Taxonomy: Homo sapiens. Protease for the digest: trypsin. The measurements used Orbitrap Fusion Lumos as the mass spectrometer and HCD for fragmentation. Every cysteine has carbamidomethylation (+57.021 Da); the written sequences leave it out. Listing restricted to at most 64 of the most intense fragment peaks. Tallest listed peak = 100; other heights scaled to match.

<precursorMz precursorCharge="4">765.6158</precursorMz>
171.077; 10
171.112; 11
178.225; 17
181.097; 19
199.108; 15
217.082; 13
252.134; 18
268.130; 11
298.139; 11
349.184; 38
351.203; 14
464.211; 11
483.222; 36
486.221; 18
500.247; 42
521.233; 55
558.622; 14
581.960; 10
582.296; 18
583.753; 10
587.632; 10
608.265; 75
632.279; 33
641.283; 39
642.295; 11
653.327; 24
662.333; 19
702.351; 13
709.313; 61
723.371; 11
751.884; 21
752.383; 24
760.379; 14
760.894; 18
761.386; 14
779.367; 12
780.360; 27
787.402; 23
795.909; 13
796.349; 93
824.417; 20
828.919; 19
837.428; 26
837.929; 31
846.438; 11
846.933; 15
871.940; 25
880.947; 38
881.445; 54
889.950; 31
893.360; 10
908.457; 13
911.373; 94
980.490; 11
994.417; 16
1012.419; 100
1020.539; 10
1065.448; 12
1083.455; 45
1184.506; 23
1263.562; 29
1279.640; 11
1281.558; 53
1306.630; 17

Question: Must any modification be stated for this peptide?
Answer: Yes, the following: a diglycine remnant of ubiquitin on K3.

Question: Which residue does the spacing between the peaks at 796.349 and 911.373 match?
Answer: They sit 115.024 apart, and that matches aspartate (D) (residue mass 115.027).

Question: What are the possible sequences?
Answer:
  QEK[GG]PAEKPAETPVATSPTATDSTSGDSSR (confidence 0.99)

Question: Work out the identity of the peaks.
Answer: y3 349.18, y4 464.21, y5 521.23, y6 608.27, y7 709.31, y8 796.35, y9 911.37, y10 1012.42, y11 1083.46, y12 1184.51, y13 1281.56, y13 2+ 641.28, b3 500.25, b11 2+ 662.33, b14 2+ 795.91, b15 2+ 846.44, b16 2+ 889.95, y9-H2O 893.36, y10-H2O 994.42, y11-H2O 1065.45, y12-H2O 2+ 583.75, y13-H2O 2+ 632.28, b3-NH3 483.22, b6-H2O 779.37, b6-NH3 780.36, b7-NH3 908.46, b11-NH3 1306.63, b11-H2O 2+ 653.33, b12-NH3 2+ 702.35, b13-NH3 2+ 751.88, b14-NH3 2+ 787.40, b15-H2O 2+ 837.43, b15-NH3 2+ 837.93, b16-H2O 2+ 880.95, b16-NH3 2+ 881.45, b18-NH3 2+ 980.49, internal-VA 171.11, internal-TP-H2O 181.10, internal-TP 199.11, internal-TD 217.08, internal-PAE 298.14, internal-PTATD 486.22, b13-NH3 2+ iso1 752.38, b15 2+ iso1 846.93